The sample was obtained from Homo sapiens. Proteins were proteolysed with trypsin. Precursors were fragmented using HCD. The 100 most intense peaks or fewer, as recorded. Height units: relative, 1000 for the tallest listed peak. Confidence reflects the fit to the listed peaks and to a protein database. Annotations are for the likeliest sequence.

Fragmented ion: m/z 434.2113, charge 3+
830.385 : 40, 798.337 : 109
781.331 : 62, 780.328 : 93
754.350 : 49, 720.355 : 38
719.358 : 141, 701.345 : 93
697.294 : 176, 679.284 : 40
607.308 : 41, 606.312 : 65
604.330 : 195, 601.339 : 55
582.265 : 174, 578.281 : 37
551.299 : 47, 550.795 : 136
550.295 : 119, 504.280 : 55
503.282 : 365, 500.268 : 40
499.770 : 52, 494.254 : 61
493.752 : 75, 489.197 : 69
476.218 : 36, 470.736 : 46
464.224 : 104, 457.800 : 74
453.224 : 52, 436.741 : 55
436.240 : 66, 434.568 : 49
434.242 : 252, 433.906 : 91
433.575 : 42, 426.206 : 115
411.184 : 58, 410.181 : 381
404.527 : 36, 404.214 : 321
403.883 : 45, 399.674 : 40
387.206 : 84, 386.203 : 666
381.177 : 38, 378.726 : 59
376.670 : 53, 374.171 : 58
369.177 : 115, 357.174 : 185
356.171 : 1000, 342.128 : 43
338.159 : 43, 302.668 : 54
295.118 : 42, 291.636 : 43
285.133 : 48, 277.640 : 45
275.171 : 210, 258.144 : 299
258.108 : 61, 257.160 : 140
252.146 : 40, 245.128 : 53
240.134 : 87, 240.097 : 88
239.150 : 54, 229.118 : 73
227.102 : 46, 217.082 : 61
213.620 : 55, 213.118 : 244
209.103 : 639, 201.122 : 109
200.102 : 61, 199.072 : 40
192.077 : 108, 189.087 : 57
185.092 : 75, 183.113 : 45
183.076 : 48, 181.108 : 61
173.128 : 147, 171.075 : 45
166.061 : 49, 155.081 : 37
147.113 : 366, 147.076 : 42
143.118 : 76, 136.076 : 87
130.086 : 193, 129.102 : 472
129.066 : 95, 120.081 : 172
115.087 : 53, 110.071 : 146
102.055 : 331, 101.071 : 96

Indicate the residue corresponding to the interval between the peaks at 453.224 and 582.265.
The gap is 129.041, which matches glutamate (E), residue mass 129.043.

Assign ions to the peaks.
y1 at 147.11 | y2 at 275.17 | y3 at 404.21 | y4 at 503.28 | y4++ at 252.15 | y5 at 604.33 | y5++ at 302.67 | y6 at 719.36 | b2 at 209.10 | b3 at 356.17 | b4 at 453.22 | b5 at 582.27 | b5++ at 291.64 | b6 at 697.29 | b7 at 798.34 | b7++ at 399.67 | y1-H2O at 129.10 | y1-NH3 at 130.09 | y2-H2O at 257.16 | y2-NH3 at 258.14 | y3-H2O at 386.20 | y6-H2O at 701.35 | y7-H2O at 830.39 | y8-H2O++ at 464.22 | b3-H2O at 338.16 | b6-H2O at 679.28 | b7-H2O at 780.33 | a2 at 181.11 | TV-CO internal at 173.13 | TV-H2O internal at 183.11 | DT-CO internal at 189.09 | DT-H2O internal at 199.07 | TV internal at 201.12 | DT internal at 217.08 | PE internal at 227.10 | VE internal at 229.12 | EQ-H2O internal at 240.10 | FP internal at 245.13 | EQ internal at 258.11 | HF internal at 285.13 | PED internal at 342.13 | VEQ internal at 357.17 | FPE internal at 374.17 | FPED internal at 489.20 | Imm-Q at 101.07 | Imm-E at 102.06 | Imm-H at 110.07 | Imm-F at 120.08 | y3-H2O M+1 at 387.21 | y6 M+1 at 720.36 | b7-H2O M+1 at 781.33

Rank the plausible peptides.
AHFPEDTVEQK [99%]

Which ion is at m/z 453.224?
The ion b4 gives the peak at m/z 453.224; it corresponds to the first 4 residues (AHFP), charge 1+.

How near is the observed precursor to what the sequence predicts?
A theoretical m/z of 434.2105 puts the error at +2.0 ppm.

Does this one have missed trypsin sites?
It has none.

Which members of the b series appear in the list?
b2, b3, b4, b5, b6 and b7.